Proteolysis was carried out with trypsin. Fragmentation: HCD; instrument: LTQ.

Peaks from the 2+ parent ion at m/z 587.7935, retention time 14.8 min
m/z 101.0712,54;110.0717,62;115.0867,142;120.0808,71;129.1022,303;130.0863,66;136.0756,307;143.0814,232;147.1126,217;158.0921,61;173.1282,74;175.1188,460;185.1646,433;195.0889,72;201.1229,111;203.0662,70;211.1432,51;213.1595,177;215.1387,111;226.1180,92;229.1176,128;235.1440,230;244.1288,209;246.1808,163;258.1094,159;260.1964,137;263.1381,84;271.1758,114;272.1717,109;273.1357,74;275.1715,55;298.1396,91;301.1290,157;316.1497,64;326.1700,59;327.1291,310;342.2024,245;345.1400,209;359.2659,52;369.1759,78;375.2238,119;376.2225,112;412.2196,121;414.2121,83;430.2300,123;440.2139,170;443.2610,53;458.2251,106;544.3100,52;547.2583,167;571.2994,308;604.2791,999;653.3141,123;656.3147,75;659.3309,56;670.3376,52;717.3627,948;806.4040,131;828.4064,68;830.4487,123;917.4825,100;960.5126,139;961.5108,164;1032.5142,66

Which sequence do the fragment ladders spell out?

At charge 2+, a precursor m/z of 587.7935 gives a neutral mass of 1173.572 Da.

We read the y series from the C-terminus, starting from water plus a proton (19.018):
y1 175.1188: +156.1010 = R
y 547.2583: +372.1395 = a mass that would fit W + W
y 604.2791: +57.0208 = G
y 717.3627: +113.0836 = L/I
y 830.4487: +113.0860 = L/I
y 917.4825: +87.0338 = S
y 1032.5142: +115.0317 = D
MH+ - last y ion: 142.07 = a mass that would fit A + A

b ladder as read from the N-terminus, with a proton (1.007) as the base:
b2 143.0814: +142.0741 = a mass that would fit A + A
b3 258.1094: +115.0280 = D
b4 345.1400: +87.0306 = S
b5 458.2251: +113.0851 = L/I

Putting the steps together: [142.0741]DSLLG[372.1395]R. This is not a full sequence. Leu and Ile weigh the same, so both are written L.

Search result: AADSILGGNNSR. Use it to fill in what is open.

AA accounts for the 142.0741 gap (calc. 142.074).
GNNS accounts for the 372.1395 gap (calc. 372.139).
Calculated mass 1173.574 Da; observed 1173.572 Da.

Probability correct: 0.99
Peak labels:
| m/z | ion |
|---|---|
| 115.0867 | a2 |
| 143.0814 | b2 |
| 158.0921 | y1-NH3 |
| 173.1282 | internal-SI-CO |
| 175.1188 | y1 |
| 201.1229 | internal-SI |
| 203.0662 | internal-DS |
| 258.1094 | b3 |
| 298.1396 | internal-DSI-H2O |
| 316.1497 | internal-DSI |
| 327.1291 | b4-H2O |
| 345.1400 | b4 |
| 430.2300 | a5 |
| 440.2139 | b5-H2O |
| 458.2251 | b5 |
| 547.2583 | y5 |
| 604.2791 | y6 |
| 717.3627 | y7 |
| 830.4487 | y8 |
| 917.4825 | y9 |
| 1032.5142 | y10 |